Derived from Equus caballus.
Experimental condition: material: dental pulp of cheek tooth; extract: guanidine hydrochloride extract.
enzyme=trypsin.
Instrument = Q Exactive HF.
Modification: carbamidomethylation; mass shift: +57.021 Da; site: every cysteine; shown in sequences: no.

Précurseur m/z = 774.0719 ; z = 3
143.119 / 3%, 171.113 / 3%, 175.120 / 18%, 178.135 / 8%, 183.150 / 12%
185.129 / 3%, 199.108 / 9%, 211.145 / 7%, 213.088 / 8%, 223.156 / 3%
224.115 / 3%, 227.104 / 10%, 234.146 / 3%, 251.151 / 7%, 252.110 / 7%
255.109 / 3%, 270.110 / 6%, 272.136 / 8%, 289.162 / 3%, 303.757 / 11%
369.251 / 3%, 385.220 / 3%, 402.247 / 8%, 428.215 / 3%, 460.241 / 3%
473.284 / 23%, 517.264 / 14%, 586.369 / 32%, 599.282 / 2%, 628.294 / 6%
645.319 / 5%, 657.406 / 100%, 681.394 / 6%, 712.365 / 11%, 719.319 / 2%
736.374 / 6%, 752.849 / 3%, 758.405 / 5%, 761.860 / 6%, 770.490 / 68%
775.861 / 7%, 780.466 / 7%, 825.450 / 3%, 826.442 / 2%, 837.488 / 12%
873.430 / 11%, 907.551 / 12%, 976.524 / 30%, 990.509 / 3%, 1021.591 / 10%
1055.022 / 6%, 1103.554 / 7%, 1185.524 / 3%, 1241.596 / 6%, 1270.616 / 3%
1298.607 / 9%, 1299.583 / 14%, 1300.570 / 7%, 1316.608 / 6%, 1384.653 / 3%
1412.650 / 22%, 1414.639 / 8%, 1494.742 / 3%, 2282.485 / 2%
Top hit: IKGDVPAVGLEGPDVDLQGPESK
How sure: 90%
Competing matches: none
PTMs: none
Theoretical neutral mass: 2319.1958 Da
Explained intensity: 14%
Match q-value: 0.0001
From protein: AHNAK nucleoprotein (AHNAK, A0A3Q2HJF2)
Stretches of unproven order: I1-A7, L10-E11, G12-V15, P20-E21, S22-K23
Ion assignments:
mz,ion
199.108,b4-NH3²⁺
234.146,y2
428.215,y8-H2O²⁺
460.241,y4
517.264,y5
628.294,y6-NH3
645.319,y6
681.394,b7
758.405,y7
780.466,b8
837.488,b9
873.430,y8
1241.596,y12
Likely co-fragmented peptide: LPESERLPCSENHLALALNR (3+), giving y1 175.120, b2 211.145, y2 289.162, y3 402.247, y4 473.284, y5 586.369, y6 657.406, b6 712.365, y7 770.490, b7 825.450, y8 907.551, y9 1021.591, b11 1298.607, b12 1412.650, y13 1494.742